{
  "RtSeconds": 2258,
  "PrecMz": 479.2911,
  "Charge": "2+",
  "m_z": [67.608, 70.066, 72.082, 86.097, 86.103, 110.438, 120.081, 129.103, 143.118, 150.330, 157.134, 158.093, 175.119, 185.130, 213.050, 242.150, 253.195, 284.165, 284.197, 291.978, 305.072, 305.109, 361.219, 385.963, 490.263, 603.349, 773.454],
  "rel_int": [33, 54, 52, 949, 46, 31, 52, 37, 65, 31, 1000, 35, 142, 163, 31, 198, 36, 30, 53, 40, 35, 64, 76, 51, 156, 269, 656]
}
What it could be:
* AIGLLESVR: confident, 99%
Modified residues: none
Monoisotopic mass: 956.5655 Da
Explained intensity: 85%
Cleavages seen: 6 of 8
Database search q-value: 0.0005
Protein match: Tetratricopeptide repeat protein 1 (SMACR_08103, A0A8S8ZQF8)
Position in protein: 483-491
Species: Sordaria macrospora
Order not fixed by the main ion series: A1-I2, S7-V8
Peaks accounted for: 157.134: a2, 86.097: Imm-L/I, 773.454: y7, 603.349: y5, 242.150: b3, 185.130: b2, 490.263: y4, 175.119: y1, 361.219: y3, 284.197: internal-IGL, 72.082: Imm-V, 158.093: y1-17

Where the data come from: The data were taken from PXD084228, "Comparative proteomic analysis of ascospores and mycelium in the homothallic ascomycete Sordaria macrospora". Sampled organism(s): Sordaria macrospora. Sample details: genotype: wild type; medium: SWG medium. The protein sample was treated with trypsin for digestion. For these measurements the instrument was Q Exactive HF and fragmentation was done by HCD.